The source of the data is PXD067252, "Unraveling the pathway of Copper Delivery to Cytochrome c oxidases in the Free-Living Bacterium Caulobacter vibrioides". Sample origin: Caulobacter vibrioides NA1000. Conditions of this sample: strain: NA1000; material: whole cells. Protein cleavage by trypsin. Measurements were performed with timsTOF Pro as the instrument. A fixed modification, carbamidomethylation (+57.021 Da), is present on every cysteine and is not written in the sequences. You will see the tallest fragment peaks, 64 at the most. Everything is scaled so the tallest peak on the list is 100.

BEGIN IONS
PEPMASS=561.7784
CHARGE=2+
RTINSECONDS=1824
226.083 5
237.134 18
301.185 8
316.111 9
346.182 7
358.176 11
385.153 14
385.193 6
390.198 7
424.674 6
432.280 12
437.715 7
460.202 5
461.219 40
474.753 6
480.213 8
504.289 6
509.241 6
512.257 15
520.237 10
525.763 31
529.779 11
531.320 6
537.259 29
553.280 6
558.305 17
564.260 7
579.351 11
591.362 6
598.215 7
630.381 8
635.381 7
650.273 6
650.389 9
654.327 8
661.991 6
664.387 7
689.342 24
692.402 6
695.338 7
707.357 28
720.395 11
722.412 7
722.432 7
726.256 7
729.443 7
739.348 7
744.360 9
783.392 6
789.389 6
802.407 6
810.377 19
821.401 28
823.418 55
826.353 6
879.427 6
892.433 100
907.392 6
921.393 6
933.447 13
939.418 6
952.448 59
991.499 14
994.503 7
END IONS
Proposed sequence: MVANFVCGPK - 0.99
Elemental formula: C49H79N13O13S2 | Mass error: +5.4 ppm | Intensity explained: 26% | Cleavages seen: 6 of 9 | From protein: Cytochrome P450 (CCNA_02579, A0A0H3CA52) | Position in protein: 406-415 | Protein's organism: Caulobacter vibrioides | Residues the ladder does not order: F5-V6, G8-K10
Ion assignments: y8 at 892.433 | y4 at 461.219 | y6 at 707.357 | y7 at 821.401 | y9 at 991.499 | y3 at 301.185